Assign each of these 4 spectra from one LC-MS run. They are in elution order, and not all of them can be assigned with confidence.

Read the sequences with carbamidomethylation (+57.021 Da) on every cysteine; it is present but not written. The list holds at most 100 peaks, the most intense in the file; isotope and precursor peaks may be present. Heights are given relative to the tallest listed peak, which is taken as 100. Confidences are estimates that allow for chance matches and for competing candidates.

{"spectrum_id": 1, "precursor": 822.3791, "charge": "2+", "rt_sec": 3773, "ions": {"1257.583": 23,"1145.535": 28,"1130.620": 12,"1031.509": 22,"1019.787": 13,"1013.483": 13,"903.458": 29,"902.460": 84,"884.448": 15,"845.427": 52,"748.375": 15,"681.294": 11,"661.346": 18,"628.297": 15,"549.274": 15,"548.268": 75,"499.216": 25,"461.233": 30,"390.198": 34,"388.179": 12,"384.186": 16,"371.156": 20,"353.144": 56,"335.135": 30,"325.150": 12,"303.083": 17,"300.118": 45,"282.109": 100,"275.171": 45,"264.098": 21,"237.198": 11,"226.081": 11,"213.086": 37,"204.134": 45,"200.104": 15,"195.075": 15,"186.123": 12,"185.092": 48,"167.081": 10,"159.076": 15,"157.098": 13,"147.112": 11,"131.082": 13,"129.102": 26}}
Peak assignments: y1 +K 147.112 | y2 +G 204.134 | y3 +A 275.171 | y4 +D 390.198 | y5 +A 461.233 | y6 +S 548.268 | y7 +L 661.346 | y8 +S 748.375 | y9 +P 845.427 | y10 +G 902.460 | y11 +E 1031.509 | y12 +N 1145.535 | b2 +DP 213.086 | b3 +S 300.118 | b4 +A 371.156 | b5 +Q 499.216 | y1-H2O 129.102 | y2-H2O 186.123 | y10-H2O 884.448 | y11-H2O 1013.483 | y13-H2O++ 628.297 | b2-H2O 195.075 | b3-H2O 282.109 | b4-H2O 353.144 | a2 185.092 | internal-SA-CO 131.082 | internal-SA 159.076 | internal-AQ 200.104 | internal-PSAQ 384.186 | y6 13C 549.274 | y10 13C 903.458
First choice: DPSAQNEGPSLSADAGK, almost certain

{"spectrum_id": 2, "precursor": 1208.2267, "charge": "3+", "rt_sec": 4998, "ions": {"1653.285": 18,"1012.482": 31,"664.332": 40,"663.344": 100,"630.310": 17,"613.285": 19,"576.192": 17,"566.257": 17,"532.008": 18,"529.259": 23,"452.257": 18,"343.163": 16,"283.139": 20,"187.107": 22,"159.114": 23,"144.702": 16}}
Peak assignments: y6 663.344 | y8 +WY 1012.482 | b2 +SV 187.107 | b5 +ENV 529.259 | b6 +T 630.310 | b6-NH3 613.285 | a2 159.114 | internal-PAN 283.139 | internal-PADPAN 566.257 | internal-PDSM[+15.9949]E 576.192
First choice: SVENVTPADPANPDSM[+15.9949]EVISQEAGGVWYPNSAFK, about even

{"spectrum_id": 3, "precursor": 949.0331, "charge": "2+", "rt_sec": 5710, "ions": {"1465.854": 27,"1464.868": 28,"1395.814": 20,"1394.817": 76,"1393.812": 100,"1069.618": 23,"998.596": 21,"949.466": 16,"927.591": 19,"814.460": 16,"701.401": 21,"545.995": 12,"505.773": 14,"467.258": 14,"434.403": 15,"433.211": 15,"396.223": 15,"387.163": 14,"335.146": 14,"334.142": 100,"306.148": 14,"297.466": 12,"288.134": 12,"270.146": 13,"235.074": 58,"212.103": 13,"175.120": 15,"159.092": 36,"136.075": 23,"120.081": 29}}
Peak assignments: y1 +R 175.120 | y7 701.401 | y10 +ALI 998.596 | y14 1393.812 | b2 +M[+15.9949]S 235.074 | b3 +V 334.142 | b4 +V 433.211 | b3-CH4SO 270.146 | a3 306.148 | internal-PN 212.103 | internal-APNL 396.223 | internal-PNLAA 467.258 | b3 13C 335.146 | y14 13C 1394.817 | y14 13C2 1395.814
First choice: M[+15.9949]SVVAPNLAALIGEIVGAR, highly likely

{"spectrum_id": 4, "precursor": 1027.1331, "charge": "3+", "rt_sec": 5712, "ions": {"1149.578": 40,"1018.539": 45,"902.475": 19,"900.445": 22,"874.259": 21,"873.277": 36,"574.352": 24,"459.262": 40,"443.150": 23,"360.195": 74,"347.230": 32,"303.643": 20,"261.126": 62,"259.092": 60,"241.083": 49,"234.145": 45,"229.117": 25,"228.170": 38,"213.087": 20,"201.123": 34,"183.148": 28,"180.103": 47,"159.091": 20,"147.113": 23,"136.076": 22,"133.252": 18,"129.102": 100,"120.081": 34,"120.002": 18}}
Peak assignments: y1 +K 147.113 | y2 +S 234.145 | y3 +L 347.230 | y5 +NL 574.352 | y9 1018.539 | y10 +M 1149.578 | b2 +LM[+15.9949] 261.126 | b3 +V 360.195 | b4 +V 459.262 | y1-H2O 129.102
First choice: LM[+15.9949]VVGPDDDEEDIEEEVMSDLENLLSK, highly likely

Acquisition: Taxonomy: Aspergillus fumigatus CEA10. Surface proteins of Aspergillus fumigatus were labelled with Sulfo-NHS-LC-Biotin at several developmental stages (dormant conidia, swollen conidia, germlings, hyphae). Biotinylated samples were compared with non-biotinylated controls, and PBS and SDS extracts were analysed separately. Sample conditions: strain: CEA10; extract: SDS buffer extract. Cleaved with trypsin. Data acquired on Q Exactive HF.